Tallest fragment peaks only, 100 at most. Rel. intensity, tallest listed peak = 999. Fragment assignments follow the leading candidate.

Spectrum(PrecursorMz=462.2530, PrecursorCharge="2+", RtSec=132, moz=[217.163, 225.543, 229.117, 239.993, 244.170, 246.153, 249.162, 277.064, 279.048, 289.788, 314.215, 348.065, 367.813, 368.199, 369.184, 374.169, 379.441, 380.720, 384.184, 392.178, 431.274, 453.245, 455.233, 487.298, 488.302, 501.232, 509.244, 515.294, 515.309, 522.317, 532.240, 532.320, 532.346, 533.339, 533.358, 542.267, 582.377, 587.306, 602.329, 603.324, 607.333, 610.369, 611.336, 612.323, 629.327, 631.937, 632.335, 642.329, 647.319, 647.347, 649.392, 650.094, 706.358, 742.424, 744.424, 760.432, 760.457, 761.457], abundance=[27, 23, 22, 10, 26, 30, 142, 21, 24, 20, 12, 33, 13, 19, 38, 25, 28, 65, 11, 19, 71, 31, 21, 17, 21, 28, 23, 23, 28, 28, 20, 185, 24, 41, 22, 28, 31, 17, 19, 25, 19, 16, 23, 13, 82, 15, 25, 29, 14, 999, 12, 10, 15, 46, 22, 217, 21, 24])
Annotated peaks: {"647.347": "y6", "760.432": "y7", "532.320": "y5", "249.162": "a2", "629.327": "y6-H2O", "431.274": "y4", "380.720": "y7++", "742.424": "y7-H2O", "453.245": "parent-H2O++", "246.153": "y2", "374.169": "b3-H2O", "515.294": "y5-NH3", "229.117": "int. ID", "532.240": "b5-H2O", "392.178": "b3"}
What it could be:
#1 YIDTGKAR, probability 0.99
Molecular formula: C40H66N12O13 | Mass error: +4.6 ppm | Share of listed intensity explained: 68% | Cleavages seen: 5 of 7 | From protein: Twin-arginine translocation signal domain protein (BruAb1_0518, Q57EM5) | Protein's organism: Brucella abortus

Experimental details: Sample species: Brucella abortus. Proteins were proteolysed with trypsin. The instrument used was timsTOF Pro.